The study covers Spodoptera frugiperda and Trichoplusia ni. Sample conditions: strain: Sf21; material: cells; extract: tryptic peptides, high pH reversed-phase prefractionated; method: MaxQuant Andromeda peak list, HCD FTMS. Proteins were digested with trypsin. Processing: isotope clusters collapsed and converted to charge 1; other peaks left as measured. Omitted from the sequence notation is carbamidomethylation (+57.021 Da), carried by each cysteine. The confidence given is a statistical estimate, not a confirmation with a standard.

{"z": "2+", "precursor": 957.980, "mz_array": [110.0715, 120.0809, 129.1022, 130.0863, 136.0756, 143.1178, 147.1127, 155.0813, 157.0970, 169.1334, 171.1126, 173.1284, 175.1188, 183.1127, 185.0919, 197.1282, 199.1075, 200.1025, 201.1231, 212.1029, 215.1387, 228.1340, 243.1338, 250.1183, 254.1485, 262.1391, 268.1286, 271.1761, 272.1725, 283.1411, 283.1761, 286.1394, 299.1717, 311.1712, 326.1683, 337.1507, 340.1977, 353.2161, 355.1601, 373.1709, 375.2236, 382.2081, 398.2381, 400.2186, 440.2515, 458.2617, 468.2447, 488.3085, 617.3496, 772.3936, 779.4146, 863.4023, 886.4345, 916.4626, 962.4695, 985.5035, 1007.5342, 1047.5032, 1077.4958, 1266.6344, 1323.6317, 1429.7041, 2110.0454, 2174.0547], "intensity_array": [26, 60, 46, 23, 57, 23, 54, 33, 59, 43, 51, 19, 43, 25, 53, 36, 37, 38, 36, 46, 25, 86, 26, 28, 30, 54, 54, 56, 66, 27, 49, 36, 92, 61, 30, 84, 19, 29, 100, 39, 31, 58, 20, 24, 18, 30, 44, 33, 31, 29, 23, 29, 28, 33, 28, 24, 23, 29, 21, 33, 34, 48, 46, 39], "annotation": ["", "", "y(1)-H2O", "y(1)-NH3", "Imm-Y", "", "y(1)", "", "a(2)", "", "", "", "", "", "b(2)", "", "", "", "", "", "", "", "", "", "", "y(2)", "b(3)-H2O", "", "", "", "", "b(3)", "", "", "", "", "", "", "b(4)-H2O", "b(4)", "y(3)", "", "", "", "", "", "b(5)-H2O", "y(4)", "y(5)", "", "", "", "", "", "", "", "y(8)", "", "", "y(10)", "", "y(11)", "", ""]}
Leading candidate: SPTSIYMQNYLELLDK (very high)
Mods: none
Molecular formula: C86H135N19O28S
Calculated monoisotopic mass: 1913.9445 Da
Bond coverage: 11 of 15
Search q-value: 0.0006
Species: Spodoptera frugiperda